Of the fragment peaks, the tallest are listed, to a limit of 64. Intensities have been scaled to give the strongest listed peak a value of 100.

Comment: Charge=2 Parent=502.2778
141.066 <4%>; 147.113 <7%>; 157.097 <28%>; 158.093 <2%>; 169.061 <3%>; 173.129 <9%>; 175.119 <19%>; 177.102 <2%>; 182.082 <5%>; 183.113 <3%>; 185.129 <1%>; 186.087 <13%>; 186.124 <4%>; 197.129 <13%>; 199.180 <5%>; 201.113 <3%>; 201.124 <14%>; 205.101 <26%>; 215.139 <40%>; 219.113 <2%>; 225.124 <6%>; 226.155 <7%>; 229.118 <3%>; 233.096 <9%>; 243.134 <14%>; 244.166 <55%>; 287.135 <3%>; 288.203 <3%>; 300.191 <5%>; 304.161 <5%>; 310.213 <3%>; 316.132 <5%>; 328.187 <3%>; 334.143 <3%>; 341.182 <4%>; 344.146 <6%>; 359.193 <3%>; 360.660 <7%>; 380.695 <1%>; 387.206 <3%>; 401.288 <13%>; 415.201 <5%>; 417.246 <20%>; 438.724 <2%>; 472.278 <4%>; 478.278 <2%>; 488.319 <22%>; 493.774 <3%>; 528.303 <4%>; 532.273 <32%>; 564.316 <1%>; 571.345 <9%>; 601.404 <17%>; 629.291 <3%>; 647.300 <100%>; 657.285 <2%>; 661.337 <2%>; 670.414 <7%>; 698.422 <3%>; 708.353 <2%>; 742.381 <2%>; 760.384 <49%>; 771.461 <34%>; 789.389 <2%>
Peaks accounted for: y1 at 147.113 | a2 at 205.101 | y2-H2O at 226.155 | b2 at 233.096 | y2 at 244.166 | internal TVV at 300.191 | b3-H2O at 316.132 | internal VLD at 328.187 | b3 at 334.143 | y3-H2O at 341.182 | y3 at 359.193 | b4-H2O at 415.201 | y4 at 472.278 | y5 at 571.345 | y6 at 670.414 | b7-H2O at 742.381 | y7 at 771.461
Possible identities:
  TMTVVLDPK [0.99]
Modifications: none | Chemical formula: C44H78N10O14S | Monoisotopic mass: 1002.5420 Da | Share of listed intensity explained: 27% | Backbone bonds with an ion: 7 of 8 | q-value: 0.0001 | From protein: FH1/FH2 domain-containing protein 1 (Fhod1, Q6P9Q4) | Species: Mus musculus

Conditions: Species sampled: Mus musculus. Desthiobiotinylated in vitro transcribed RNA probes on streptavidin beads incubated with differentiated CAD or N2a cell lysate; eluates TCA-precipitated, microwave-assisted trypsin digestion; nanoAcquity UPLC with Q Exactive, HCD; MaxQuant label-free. The sample: material: RNA pull-down eluate from differentiated neuronal cell lysate; extract: desthiobiotinylated RNA affinity purification. Digested with trypsin. The instrument used was Q Exactive HF. Charge deconvolution was applied to those fragments whose charge was readable.